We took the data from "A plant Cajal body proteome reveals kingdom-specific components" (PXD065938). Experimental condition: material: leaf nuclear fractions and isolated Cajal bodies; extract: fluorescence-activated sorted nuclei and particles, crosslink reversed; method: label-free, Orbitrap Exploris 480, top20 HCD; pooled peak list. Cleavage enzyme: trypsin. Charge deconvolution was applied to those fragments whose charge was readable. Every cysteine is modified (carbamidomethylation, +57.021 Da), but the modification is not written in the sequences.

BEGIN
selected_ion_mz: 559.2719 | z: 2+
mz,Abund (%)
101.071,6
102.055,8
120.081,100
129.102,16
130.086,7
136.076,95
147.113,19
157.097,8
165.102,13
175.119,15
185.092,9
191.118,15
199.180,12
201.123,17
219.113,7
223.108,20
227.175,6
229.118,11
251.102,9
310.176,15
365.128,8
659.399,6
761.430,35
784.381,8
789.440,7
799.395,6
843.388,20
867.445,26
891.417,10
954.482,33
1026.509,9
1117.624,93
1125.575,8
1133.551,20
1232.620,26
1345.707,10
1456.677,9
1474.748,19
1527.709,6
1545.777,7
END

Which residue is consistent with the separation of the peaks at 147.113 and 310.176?
Subtraction gives 163.063, which matches the residue mass of tyrosine (Y) (163.063).

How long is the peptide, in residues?
Peptide length = 9 residues.

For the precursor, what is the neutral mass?
Neutral mass: 1116.529 Da; formula: (m/z − 1.00728) × 2.

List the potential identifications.
YSDSLELYK
Probability: 99%
Other possibilities: n/a

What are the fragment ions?
102.055 imm(E); 129.102 y1-H2O; 130.086 y1-NH3; 136.076 imm(Y); 147.113 y1; 223.108 a2; 251.102 b2; 310.176 y2; 867.445 y7; 954.482 y8

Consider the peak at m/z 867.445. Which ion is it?
m/z 867.445 represents y7, namely the last 7 residues (DSLELYK), charge 1+.

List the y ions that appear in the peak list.
y1, y2, y7 and y8.

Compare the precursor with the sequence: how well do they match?
Calculation gives m/z 559.2742, hence an error of -4.2 ppm.